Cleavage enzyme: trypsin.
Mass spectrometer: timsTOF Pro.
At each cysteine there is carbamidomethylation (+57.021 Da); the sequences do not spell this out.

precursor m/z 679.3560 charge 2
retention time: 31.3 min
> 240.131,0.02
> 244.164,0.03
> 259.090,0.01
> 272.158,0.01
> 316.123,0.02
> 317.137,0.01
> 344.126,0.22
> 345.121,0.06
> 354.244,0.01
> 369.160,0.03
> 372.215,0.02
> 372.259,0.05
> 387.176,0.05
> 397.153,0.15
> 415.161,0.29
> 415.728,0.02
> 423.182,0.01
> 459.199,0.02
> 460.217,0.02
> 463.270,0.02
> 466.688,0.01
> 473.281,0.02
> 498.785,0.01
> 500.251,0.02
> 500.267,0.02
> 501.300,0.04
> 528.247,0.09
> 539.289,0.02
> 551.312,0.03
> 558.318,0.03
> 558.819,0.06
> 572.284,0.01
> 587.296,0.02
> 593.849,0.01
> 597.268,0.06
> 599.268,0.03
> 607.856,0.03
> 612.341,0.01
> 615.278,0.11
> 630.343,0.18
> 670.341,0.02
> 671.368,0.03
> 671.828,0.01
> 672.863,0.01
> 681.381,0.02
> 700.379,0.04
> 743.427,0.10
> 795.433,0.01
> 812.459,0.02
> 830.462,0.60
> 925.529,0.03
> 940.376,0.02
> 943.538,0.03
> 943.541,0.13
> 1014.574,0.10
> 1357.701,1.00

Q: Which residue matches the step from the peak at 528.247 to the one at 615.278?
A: The residue mass of serine (S) is 87.032, which matches the gap of 87.031.

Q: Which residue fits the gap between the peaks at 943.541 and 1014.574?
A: Gap 71.033: alanine (A), residue mass 71.037.

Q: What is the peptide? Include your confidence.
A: (-17.03)-QMTALSIEEKPK - very strong

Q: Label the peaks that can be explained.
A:
y2	244.16
y3	372.26
y4	501.30
y5	630.34
y6	743.43
y6²⁺	372.22
y7	830.46
y7²⁺	415.73
y8	943.54
y9	1014.57
y10²⁺	558.32
b3	344.13
b4	415.16
b5	528.25
b6	615.28
y8-H2O	925.53
y8-H2O²⁺	463.27
y9-H2O²⁺	498.79
b4-H2O	397.15
b6-H2O	597.27
a5	500.25
p-H2O²⁺	670.34
p	1357.70
EE internal	259.09
ALS internal	272.16
IEEK internal	500.27

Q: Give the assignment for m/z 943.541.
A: The annotation at m/z 943.541 is y8, which stands for the last 8 residues (LSIEEKPK), charge 1+.

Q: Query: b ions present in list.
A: b3, b4, b5 and b6.

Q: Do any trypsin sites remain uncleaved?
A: No.

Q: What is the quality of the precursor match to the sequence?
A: Theoretical m/z 679.3552; mass error +1.1 ppm.